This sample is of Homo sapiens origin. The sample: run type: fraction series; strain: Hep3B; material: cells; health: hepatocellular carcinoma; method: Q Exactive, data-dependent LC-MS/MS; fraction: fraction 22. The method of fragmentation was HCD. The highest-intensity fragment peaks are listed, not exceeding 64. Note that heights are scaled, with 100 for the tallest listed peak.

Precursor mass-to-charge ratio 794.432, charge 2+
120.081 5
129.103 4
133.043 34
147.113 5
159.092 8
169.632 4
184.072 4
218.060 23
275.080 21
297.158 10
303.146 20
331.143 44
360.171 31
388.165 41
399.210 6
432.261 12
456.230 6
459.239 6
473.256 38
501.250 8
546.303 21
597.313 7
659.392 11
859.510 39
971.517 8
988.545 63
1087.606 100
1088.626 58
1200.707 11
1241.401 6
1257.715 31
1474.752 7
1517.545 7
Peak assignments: 147.113: y1 +K, 432.261: y3 +WV, 546.303: y4 +N, 659.392: y5 +L, 859.510: y7 +SI, 988.545: y8 +E, 1087.606: y9 +V, 1200.707: y10 +I, 1257.715: y11 +G, 1474.752: y13 +GC(cam), 331.143: b3 +IGC(cam), 388.165: b4 +G, 501.250: b5 +I, 129.103: y1-H2O, 971.517: y8-NH3, 303.146: a3, 360.171: a4, 473.256: a5, 218.060: int GC(cam), 275.080: int GC(cam)G, 133.043: Imm-C(cam), 159.092: Imm-W
Best hit: IGC(cam)GIVESILNWVK (99%)
PTMs: carbamidomethylation on C3
Calculated monoisotopic mass: 1586.8490 Da
Explained intensity: 83%
Organism: Homo sapiens
Neutral mass: 1586.849 Da
Order taken from the database: G2-C3, S8-I9, W12-V13